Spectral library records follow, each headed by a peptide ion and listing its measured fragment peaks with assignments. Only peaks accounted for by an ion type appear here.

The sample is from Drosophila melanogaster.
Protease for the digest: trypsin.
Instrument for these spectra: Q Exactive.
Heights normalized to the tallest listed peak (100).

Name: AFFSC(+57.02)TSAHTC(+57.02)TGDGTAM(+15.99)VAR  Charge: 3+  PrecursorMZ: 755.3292
(110.072, 8) [H immonium]
(120.081, 100) [F immonium]
(175.119, 6) [y1]
(191.118, 65) [a2]
(207.113, 7) [int(FS-CO)]
(219.113, 35) [b2]
(235.108, 5) [int(FS)]
(657.370, 7) [y7-CH4SO]
(721.360, 11) [y7]
(775.840, 5) [y15++]
(893.408, 5) [y9]
(906.369, 12) [y17++]
(917.898, 17) [y18-CH4SO++]
(940.888, 10) [y18-H2O++]
(949.892, 27) [y18++]
(991.429, 17) [b9-H2O]
(1023.426, 11) [y19++]
(1154.492, 6) [y11]
(1255.533, 7) [y12]
(1392.589, 19) [y13]
(1651.717, 24) [y16]
(2045.845, 40) [y19]
ID confidence: strong

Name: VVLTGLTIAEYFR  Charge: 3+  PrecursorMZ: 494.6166
(102.056, 3) [E immonium]
(120.081, 13) [F immonium]
(136.076, 11) [Y immonium]
(158.092, 4) [y1-NH3]
(171.149, 37) [a2]
(173.092, 4) [int(AE-CO)]
(175.119, 25) [y1]
(187.145, 15) [int(LT-CO)]
(199.144, 17) [b2]
(201.087, 4) [int(AE)]
(215.140, 10) [int(LT)]
(254.151, 17) [int(LTG-H2O)]
(272.161, 13) [int(LTG)]
(305.162, 8) [y2-NH3]
(322.189, 5) [y2]
(371.228, 7) [int(VLTG)]
(373.209, 3) [int(TGLT)]
(452.284, 3) [b5-H2O]
(468.224, 3) [y3-NH3]
(470.297, 4) [b5]
(485.254, 33) [y3]
(614.296, 49) [y4]
(666.421, 5) [b7-H2O]
(685.332, 100) [y5]
(798.413, 20) [y6]
(899.460, 11) [y7]
ID confidence: very strong